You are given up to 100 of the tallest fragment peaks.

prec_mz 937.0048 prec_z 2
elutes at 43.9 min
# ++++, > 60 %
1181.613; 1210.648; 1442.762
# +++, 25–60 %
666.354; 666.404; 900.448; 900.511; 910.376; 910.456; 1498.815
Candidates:
1) VFAINFSAPFIPQFFK [60%]
Precursor neutral mass: 1871.995 Da
Explained peaks: 1181.613: y10 | 1442.762: y12 | 666.354: y5

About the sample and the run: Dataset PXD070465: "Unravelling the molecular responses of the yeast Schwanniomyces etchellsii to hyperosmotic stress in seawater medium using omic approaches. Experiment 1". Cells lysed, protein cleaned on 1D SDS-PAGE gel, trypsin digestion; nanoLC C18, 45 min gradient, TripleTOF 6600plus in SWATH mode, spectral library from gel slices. The sample: organism: Schwanniomyces etchellsii; strain: CECT 11406; material: yeast cells. Digest: trypsin. Spectra from TripleTOF 6600+.